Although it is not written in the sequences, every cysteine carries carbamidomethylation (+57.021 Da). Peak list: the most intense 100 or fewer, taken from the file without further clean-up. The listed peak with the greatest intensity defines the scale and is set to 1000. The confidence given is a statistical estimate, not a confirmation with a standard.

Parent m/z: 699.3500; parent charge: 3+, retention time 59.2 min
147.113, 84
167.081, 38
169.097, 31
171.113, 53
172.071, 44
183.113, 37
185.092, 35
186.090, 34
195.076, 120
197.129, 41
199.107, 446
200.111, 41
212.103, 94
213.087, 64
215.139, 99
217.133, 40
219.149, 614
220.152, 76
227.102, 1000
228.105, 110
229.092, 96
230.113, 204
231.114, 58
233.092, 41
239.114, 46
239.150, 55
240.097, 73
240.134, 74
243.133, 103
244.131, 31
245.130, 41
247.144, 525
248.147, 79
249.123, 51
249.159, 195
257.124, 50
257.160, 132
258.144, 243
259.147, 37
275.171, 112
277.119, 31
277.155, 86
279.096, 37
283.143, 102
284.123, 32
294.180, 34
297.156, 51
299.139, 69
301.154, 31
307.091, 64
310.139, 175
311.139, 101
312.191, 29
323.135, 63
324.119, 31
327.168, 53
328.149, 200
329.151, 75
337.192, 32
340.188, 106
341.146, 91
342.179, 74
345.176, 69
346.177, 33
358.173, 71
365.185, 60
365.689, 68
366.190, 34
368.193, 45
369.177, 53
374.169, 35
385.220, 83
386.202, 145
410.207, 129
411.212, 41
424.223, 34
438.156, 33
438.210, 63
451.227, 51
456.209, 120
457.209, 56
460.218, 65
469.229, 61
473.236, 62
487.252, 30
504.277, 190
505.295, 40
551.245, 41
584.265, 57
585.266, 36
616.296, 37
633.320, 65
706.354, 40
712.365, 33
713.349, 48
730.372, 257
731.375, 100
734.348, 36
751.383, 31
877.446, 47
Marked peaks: y1 (147.113); y2 (275.171); y4 (504.277); y5 (633.320); y6 (730.372); y6 2+ (365.689); y7 (877.446); b2 (247.144); b3 (410.207); b7 (751.383); y2-H2O (257.160); y2-NH3 (258.144); y3-H2O (385.220); y3-NH3 (386.202); y4-NH3 (487.252); y4-NH3 2+ (244.131); y5-NH3 (616.296); y6-H2O (712.365); y6-NH3 (713.349); b7-NH3 (734.348); a2 (219.149); internal-GGN (229.092); internal-PET-H2O (310.139); internal-NPE-H2O (323.135); internal-PET (328.149); internal-PEI (340.188); internal-NPE (341.146); internal-LGGN (342.179); internal-TQQ (358.173); internal-EFP (374.169); internal-FYL (424.223); internal-PETQ (456.209); internal-PEIE (469.229); internal-PETQQ (584.265); a2 isotope (220.152); b2 isotope (248.147); y2-NH3 isotope (259.147); internal-PET isotope (329.151); y6 2+ isotope (366.190); b3 isotope (411.212); internal-PETQ isotope (457.209); internal-PETQQ isotope (585.266); y6 isotope (731.375)
Putative peptide: VFYLGGNPEIEFPETQQK
Posterior probability: 99%
Alternative assignments: none
Error: +0.9 ppm
Intensity explained: 49%
Cleavages seen: 9 of 17
Neutral mass: 2095.028 Da

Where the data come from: Protease for the digest: trypsin. The peptide ions were fragmented by HCD.